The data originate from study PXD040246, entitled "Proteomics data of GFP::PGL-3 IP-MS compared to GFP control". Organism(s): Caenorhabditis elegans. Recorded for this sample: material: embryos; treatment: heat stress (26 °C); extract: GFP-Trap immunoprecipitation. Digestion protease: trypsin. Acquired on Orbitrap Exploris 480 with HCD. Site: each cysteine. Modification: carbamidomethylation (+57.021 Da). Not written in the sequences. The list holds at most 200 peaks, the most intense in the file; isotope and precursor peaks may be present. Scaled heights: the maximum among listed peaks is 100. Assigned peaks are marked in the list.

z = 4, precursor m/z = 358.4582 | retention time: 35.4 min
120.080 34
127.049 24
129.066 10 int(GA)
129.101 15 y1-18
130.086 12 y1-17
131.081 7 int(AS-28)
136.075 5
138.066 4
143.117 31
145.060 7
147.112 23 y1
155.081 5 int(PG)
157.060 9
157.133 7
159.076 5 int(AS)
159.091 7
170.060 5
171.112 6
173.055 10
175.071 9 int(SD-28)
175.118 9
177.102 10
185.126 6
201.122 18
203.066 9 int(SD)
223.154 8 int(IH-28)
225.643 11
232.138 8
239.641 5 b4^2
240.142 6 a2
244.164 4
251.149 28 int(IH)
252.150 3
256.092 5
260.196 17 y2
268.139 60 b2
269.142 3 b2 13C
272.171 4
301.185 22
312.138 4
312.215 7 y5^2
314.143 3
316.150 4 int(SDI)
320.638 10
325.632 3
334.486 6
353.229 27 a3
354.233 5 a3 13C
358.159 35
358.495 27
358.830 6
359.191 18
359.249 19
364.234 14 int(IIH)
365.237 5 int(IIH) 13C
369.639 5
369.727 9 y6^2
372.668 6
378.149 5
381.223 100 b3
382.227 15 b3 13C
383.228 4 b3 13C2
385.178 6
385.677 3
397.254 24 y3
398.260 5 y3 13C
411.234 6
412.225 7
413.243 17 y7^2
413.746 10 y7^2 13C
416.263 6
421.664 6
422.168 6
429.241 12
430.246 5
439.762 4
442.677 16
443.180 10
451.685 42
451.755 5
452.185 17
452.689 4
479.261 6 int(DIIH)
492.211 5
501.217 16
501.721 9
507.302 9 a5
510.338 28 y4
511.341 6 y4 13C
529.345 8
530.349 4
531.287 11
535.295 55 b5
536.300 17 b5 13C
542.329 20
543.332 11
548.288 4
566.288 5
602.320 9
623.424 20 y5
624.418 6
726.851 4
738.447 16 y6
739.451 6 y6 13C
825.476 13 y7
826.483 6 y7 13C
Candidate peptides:
* (-18.01)-ERLPGASDIIHIK | 0.70
Measured neutral mass: 1429.804 Da